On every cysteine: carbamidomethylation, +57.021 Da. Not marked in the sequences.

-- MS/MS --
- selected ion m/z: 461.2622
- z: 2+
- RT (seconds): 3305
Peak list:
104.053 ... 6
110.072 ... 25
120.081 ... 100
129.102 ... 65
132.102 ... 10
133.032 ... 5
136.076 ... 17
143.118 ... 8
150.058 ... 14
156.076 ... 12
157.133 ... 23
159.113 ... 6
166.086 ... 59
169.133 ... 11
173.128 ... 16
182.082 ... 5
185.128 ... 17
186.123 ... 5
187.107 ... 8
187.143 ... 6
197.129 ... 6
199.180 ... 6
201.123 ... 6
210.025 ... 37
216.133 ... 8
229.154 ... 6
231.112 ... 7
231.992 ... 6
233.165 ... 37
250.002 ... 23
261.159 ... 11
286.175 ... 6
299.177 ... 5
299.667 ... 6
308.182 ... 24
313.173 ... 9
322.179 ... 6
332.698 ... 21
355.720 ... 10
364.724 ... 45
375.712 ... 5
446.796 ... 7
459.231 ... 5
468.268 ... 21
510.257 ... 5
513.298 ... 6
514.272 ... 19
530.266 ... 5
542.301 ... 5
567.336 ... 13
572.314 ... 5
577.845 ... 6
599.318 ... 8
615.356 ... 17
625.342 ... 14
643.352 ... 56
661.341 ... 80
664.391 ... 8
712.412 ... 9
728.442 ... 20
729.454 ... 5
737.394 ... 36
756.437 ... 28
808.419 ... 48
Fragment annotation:
166.086: y1
737.394: y6
185.128: b2
542.301: b5
643.352: b6
322.179: b6++
756.437: b7
261.159: y2-H2O
625.342: b6-H2O
313.173: b6-H2O++
157.133: a2
615.356: a6
728.442: a7
459.231: int. SRNT
120.081: F immonium
Likeliest peptide: LASRNTLF [confident]
Modifications: none | Calculated monoisotopic mass: 920.5080 Da | Mass error: +2.0 ppm | Matched intensity: 36% | Cleavages seen: 4 of 7

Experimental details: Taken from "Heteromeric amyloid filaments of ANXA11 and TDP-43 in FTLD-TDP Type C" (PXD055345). Sample from Homo sapiens. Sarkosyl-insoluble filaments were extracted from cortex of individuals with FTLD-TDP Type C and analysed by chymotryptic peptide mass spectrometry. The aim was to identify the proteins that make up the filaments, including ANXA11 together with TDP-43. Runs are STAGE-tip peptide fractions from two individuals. Recorded for this sample: material: prefrontal cortex, sarkosyl-insoluble filament extract; clinical group: FTLD-TDP type C; extract: sarkosyl-insoluble, chymotrypsin digest; fraction: 3. Proteins were proteolysed with chymotrypsin. Instrument used: Q Exactive Plus. Fragmentation used: HCD.